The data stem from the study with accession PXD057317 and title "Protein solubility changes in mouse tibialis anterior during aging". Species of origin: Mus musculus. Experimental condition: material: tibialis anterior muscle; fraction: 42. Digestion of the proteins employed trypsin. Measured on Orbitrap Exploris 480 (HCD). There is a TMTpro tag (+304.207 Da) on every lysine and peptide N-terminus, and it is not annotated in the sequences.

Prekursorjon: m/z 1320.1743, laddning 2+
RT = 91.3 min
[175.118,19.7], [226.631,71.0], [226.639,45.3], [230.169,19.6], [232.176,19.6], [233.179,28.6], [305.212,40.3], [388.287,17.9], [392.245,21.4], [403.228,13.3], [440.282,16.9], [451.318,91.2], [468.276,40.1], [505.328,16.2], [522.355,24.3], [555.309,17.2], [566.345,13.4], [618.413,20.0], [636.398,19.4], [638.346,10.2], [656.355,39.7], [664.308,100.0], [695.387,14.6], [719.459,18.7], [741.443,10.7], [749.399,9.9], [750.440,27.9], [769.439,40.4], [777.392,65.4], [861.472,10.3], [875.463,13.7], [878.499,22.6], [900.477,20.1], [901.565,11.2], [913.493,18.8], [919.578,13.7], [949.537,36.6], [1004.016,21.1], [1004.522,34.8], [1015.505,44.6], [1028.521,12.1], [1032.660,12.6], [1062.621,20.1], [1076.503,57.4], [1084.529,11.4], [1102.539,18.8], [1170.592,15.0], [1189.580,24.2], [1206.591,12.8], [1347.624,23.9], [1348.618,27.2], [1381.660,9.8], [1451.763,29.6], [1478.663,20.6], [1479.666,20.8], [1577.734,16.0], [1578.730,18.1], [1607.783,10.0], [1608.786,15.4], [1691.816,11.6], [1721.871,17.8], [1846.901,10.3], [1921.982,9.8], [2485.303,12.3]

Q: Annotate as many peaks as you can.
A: intact tag at 305.21 | a1 at 440.28 | y1 at 451.32 | b1 at 468.28 | y2-NH3 at 505.33 | y2 at 522.36 | b2 at 555.31 | y3 at 636.40 | b3-H2O at 638.35 | b3 at 656.36 | a4 at 741.44 | y4 at 750.44 | b4 at 769.44 | y5-NH3 at 861.47 | y5 at 878.50 | b5 at 900.48 | y6 at 949.54 | b6 at 1015.51 | y7 at 1062.62 | b7-H2O at 1084.53 | b7 at 1102.54 | b9 at 1347.62 | b9 iso1 at 1348.62 | b10 at 1478.66 | b10 iso1 at 1479.67 | b11 at 1577.73 | b11 iso1 at 1578.73 | y13-H2O at 1721.87

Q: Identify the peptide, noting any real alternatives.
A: YSTLMDSMNMVLAQNNAK
Probability correct: 0.99
Close rivals: none

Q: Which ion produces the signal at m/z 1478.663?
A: m/z 1478.663 is assigned as b10, that is, the first 10 residues (YSTLMDSMNM), charge 1+.